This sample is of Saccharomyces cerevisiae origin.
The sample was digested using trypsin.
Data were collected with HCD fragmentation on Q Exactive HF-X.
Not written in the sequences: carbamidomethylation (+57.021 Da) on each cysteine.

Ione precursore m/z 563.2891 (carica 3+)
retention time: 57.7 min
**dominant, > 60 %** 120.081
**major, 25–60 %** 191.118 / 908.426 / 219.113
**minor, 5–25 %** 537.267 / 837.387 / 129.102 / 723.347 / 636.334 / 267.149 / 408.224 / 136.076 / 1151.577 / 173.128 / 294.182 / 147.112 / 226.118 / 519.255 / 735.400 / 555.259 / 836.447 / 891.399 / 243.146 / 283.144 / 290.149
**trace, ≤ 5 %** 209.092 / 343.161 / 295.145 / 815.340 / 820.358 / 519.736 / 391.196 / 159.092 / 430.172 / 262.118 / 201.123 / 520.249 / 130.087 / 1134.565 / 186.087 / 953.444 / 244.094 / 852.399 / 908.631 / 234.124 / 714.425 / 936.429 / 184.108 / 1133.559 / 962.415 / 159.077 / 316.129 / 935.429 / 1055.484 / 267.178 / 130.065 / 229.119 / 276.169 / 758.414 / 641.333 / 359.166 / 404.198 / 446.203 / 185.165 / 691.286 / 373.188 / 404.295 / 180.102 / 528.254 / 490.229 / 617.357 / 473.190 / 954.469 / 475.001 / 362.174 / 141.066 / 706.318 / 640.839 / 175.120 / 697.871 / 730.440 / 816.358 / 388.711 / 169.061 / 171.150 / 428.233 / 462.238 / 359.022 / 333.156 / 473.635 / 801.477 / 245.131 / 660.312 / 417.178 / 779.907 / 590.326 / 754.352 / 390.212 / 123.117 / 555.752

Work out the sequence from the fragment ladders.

Precursor (3+) at m/z 563.2891: neutral mass 1686.845 Da.

y ions read from the C-terminal end; the starting point is water plus a proton (19.018):
y1 147.112: +128.094 = K
y2 294.182: +147.070 = F
y3 408.224: +114.042 = N
y4 537.267: +129.043 = E
y5 636.334: +99.067 = V
y6 735.400: +99.066 = V
y7 836.447: +101.047 = T
Remaining mass between the last y ion and MH+: 851.41 = a stretch that the mass alone does not identify

b ladder as read from the N-terminus, with a proton (1.007) as the base:
b2 295.145: +294.138 = tentatively F + F
b? 852.399: +557.254 = a stretch that the mass alone does not identify
b? 953.444: +101.045 = T
b? 1151.577: +198.133 = tentatively V + V

Partial sequence: <294.138><557.254>TVVENFK.

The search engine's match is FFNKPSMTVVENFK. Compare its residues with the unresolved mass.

The gap of 294.138 is FF, calculated 294.137.
The gap of 557.254 is NKPSM, calculated 557.263.
Peptide mass: 1686.844 Da (calculated).

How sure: 99%
Matched peaks: y1 +K = 147.112; y2 +F = 294.182; y3 +N = 408.224; y4 +E = 537.267; y5 +V = 636.334; y6 +V = 735.400; y7 +T = 836.447; b2 +FF = 295.145; b7 = 852.399; b8 +T = 953.444; b10 +VV = 1151.577; y1-H2O = 129.102; y1-NH3 = 130.087; y2-H2O = 276.169; y3-H2O = 390.212; y3-NH3 = 391.196; y4-H2O = 519.255; b4-NH3 = 520.249; b8-H2O = 935.429; b8-NH3 = 936.429; b10-H2O = 1133.559; b10-NH3 = 1134.565; a2 = 267.149; PSM internal = 316.129; VEN internal = 343.161; PSMT internal = 417.178; VENF internal = 490.229; immonium F = 120.081